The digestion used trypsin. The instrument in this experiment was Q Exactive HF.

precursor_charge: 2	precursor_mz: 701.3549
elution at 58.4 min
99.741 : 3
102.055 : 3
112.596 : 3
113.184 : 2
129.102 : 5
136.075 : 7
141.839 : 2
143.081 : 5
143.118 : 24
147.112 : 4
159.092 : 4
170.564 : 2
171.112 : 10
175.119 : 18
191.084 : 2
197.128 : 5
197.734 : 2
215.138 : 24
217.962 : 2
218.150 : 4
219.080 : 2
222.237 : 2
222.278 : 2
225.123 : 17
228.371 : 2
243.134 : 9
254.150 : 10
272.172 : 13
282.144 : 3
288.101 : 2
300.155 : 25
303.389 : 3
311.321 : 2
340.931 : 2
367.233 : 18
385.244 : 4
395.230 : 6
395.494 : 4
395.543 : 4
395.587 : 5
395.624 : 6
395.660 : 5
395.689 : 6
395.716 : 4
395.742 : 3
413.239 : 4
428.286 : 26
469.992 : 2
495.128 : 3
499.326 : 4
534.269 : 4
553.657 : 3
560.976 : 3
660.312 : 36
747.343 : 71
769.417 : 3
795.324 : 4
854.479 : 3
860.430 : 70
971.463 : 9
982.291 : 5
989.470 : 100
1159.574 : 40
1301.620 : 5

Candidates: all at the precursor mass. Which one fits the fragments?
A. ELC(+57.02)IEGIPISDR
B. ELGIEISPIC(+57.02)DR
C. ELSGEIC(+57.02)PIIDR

Candidate B: ELGIEISPIC(+57.02)DR. b and y ions matched to peaks: 3 for A, 9 for B and 3 for C.

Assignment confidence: firm
Peak annotations:
y8 989.47
y6 747.34
y7 860.43
y10 1159.57
y5 660.31
b3 300.16
LG-CO internal 143.12
a2 215.14
y1 175.12
b2-H2O 225.12
LG internal 171.11
b2 243.13
y8-H2O 971.46
b4-H2O 395.23
a4 385.24
b4 413.24
a1 102.06
b3-H2O 282.14